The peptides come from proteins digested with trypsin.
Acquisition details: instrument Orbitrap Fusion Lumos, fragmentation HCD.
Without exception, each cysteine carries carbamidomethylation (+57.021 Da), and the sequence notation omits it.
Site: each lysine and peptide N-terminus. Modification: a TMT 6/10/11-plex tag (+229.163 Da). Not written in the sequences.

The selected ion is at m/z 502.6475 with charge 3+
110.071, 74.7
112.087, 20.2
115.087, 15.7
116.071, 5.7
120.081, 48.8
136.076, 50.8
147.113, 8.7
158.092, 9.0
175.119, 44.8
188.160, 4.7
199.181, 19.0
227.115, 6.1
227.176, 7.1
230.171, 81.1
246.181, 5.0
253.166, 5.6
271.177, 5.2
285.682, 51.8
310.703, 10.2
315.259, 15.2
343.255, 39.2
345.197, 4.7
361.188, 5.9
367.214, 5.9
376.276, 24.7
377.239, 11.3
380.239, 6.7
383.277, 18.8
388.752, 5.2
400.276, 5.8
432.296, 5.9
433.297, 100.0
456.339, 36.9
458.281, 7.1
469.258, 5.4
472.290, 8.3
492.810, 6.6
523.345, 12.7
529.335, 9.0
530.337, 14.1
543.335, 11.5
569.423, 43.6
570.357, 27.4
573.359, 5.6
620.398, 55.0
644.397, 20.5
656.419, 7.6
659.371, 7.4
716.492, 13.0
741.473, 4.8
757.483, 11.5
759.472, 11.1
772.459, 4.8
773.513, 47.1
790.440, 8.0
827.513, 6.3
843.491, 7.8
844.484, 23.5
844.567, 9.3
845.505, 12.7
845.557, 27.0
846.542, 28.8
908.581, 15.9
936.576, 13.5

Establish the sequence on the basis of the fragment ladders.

Taking the precursor at m/z 502.6475 with its charge of 3+, we get a neutral mass of 1504.921 Da.

Beginning at water plus a proton (19.018), read the y ions from the C-terminus:
y1 376.276: +357.258 = K(+229.16)
y2 433.297: +57.021 = G
y3 570.357: +137.060 = H
y5 790.440: +220.083 = a gap consistent with G + Y
From the end of the y ladder to the whole peptide (MH+): 715.49 = a gap, not read here

In the b series, reading runs from the N-terminus and begins at a proton (1.007):
b1 343.255: +342.248 = L/I with the terminal +229.16
b2 456.339: +113.084 = L/I
b3 569.423: +113.084 = L/I
b4 716.492: +147.069 = F
b5 773.513: +57.021 = G
b6 936.576: +163.063 = Y
Last b ion to whole peptide (MH+, less water): 551.34 = a gap, not read here

Peptide match ILLFGYHGK; calc. mass 1504.917 Da. The mass differences alone cannot distinguish L from I.

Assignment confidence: 0.99
Fragment annotation: 433.297 -> y2; 230.171 -> whole tag; 110.071 -> Imm-H; 285.682 -> y3²⁺; 136.076 -> Imm-Y; 120.081 -> Imm-F; 773.513 -> b5; 569.423 -> b3; 343.255 -> b1; 456.339 -> b2; 570.357 -> y3; 376.276 -> y1; 199.181 -> internal LL-CO; 908.581 -> a6; 315.259 -> a1; 936.576 -> b6; 716.492 -> b4; 790.440 -> y5; 227.176 -> internal LL; 367.214 -> y4²⁺; 469.258 -> y6²⁺